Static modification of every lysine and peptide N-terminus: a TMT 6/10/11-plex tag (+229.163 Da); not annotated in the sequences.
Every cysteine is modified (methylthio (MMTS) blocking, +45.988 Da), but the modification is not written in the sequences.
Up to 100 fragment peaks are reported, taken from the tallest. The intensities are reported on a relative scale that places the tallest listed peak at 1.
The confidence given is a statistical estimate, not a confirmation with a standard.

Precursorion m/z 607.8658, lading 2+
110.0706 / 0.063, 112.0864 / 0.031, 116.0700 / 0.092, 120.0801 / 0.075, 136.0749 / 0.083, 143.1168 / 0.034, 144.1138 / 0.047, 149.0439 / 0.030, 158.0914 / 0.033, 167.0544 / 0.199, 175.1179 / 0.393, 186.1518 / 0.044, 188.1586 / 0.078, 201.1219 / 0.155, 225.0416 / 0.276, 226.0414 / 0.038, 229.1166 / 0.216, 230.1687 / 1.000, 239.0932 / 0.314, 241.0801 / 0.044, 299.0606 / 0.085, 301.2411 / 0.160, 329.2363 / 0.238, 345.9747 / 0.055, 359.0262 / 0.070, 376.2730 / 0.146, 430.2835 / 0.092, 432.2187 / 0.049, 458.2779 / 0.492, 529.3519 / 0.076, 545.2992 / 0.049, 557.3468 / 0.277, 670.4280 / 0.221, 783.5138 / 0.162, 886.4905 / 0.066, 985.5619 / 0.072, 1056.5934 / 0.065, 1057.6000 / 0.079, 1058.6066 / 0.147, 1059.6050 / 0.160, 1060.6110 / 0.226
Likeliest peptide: VEVIIQER (prob. 0.99)
Modified residues: only the fixed ones | Elemental formula: C51[13C]4H96N13[15N]O16 | Calculated monoisotopic mass: 1213.7233 Da | Precursor error: -5.2 ppm | Share of listed intensity explained: 54% | Bond coverage: 6 of 7 | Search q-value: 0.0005 | Observed mass: 1213.717 Da | Order taken from the database: Q6-E7
Annotated peaks: {"112.09": "imm(R-NH3)", "158.09": "y1-NH3", "175.12": "y1", "230.17": "cleaved tag", "301.24": "a1", "329.24": "b1", "430.28": "a2", "432.22": "y3", "458.28": "b2", "529.35": "a3", "545.30": "y4", "557.35": "b3", "670.43": "b4", "783.51": "b5", "886.49": "y7"}

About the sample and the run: Species listed for the study: Mus musculus and Rattus norvegicus. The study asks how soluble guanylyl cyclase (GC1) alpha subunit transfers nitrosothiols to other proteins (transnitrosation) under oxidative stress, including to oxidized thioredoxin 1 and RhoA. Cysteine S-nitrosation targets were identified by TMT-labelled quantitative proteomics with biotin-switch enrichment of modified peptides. Cleaved with trypsin. Acquisition was done on Q Exactive HF.